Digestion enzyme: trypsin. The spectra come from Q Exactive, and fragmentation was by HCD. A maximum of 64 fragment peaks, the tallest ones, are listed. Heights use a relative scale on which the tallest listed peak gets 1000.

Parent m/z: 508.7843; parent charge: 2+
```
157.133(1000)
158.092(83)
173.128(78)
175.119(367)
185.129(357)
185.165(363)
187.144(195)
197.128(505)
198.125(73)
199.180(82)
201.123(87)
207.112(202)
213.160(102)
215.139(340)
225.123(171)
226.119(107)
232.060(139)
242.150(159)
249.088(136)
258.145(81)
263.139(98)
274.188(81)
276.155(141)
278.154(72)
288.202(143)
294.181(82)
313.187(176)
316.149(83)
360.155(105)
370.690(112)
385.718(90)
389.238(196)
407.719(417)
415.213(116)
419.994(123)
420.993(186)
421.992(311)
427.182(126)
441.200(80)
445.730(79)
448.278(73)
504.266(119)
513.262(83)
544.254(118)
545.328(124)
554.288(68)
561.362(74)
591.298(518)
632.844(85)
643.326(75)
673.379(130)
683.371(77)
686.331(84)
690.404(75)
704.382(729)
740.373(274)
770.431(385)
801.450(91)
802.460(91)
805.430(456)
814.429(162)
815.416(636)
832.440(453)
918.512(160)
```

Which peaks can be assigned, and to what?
{"157.133": "a2", "185.129": "b2", "258.145": "y2-H2O", "276.155": "y2", "313.187": "b3", "316.149": "int LSD", "389.238": "y3", "407.719": "y7-H2O++", "504.266": "y4", "591.298": "y5", "704.382": "y6", "814.429": "y7-H2O", "815.416": "y7-NH3", "832.440": "y7"}

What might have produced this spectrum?
* ALQLSDLEK, probability 99%

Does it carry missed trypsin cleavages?
Zero.

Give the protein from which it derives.
Uncharacterized protein LOC104245106 (LOC104245106, A0A1U7Y4C8, Nicotiana sylvestris), residues 239 to 247 (not unique: other genes encoding it, 1).

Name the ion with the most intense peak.
m/z: 157.133 | Ion: a2 | Description: the first 2 residues (AL), charge 1+, minus CO